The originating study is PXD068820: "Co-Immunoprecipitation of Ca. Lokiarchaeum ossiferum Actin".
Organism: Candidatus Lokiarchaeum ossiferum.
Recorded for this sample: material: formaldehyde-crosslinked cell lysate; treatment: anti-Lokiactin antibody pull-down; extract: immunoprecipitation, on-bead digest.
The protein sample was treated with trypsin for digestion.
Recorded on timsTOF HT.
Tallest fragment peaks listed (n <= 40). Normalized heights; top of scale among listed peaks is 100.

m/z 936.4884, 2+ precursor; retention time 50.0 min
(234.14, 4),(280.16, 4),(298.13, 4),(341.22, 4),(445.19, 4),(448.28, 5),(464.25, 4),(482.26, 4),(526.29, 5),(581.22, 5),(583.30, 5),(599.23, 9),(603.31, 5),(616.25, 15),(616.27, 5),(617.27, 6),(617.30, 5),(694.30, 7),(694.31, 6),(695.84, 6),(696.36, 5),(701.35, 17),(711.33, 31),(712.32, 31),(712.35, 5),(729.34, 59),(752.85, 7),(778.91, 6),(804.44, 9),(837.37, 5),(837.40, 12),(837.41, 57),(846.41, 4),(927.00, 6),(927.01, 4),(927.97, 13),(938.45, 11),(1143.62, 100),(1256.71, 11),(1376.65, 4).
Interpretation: ESVEGNIPEIQDISTLK
Assignment confidence: probable
Runners-up: none close
Precursor mass error: +5.3 ppm
Intensity explained: 62%
Bond coverage: 6 of 16
Protein's organism: Candidatus Lokiarchaeum
Measured neutral mass: 1870.962 Da
Labelled peaks: 448.28 -> y4; 804.44 -> y7; 1143.62 -> y10; 1256.71 -> y11; 778.91 -> y14 2+; 445.19 -> b4; 616.25 -> b6; 729.34 -> b7; 599.23 -> b6-NH3; 711.33 -> b7-H2O; 712.32 -> b7-NH3; 701.35 -> a7; 927.97 -> precursor-NH3 2+; 696.36 -> PEIQDI internal